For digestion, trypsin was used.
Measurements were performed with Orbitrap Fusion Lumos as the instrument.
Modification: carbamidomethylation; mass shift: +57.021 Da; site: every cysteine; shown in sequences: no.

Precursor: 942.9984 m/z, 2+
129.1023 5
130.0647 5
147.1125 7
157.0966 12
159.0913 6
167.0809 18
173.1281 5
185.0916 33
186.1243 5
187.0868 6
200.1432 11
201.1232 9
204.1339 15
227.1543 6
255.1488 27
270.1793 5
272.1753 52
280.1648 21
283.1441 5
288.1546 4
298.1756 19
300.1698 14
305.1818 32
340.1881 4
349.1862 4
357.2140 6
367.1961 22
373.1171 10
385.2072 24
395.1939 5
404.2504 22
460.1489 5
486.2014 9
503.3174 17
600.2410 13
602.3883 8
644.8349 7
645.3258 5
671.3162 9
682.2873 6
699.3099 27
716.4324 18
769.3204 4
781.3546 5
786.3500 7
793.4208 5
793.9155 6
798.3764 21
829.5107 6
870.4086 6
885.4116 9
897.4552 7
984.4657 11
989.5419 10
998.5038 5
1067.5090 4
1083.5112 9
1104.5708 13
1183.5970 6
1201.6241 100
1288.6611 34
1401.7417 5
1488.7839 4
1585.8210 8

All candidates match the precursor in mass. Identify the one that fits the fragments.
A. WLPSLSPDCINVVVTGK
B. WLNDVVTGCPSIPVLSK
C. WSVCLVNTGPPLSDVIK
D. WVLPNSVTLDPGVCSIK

Pick A, WLPSLSPDCINVVVTGK.

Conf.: 99%
Fragment matches: y1 = 147.1125 | y2 = 204.1339 | y3 = 305.1818 | y4 = 404.2504 | y5 = 503.3174 | y6 = 602.3883 | y7 = 716.4324 | y8 = 829.5107 | y9 = 989.5419 | y10 = 1104.5708 | y11 = 1201.6241 | y12 = 1288.6611 | y12^2+ = 644.8349 | y13 = 1401.7417 | y14 = 1488.7839 | y15 = 1585.8210 | y15^2+ = 793.4208 | b2 = 300.1698 | y1-H2O = 129.1023 | y2-H2O = 186.1243 | y3-NH3 = 288.1546 | y11-H2O = 1183.5970 | a2 = 272.1753 | internal PS-CO = 157.0966 | internal PS-H2O = 167.0809 | internal SL-CO = 173.1281 | internal PS = 185.0916 | internal SL = 201.1232 | internal LPS-H2O = 280.1648 | internal LPS = 298.1756 | internal VVTG = 357.2140 | internal PDC = 373.1171 | internal PSLS = 385.2072 | internal SPDC = 460.1489 | internal PDCI = 486.2014 | internal PDCIN = 600.2410 | internal PDCINV = 699.3099 | imm W = 159.0913 | y15^2+ isotope = 793.9155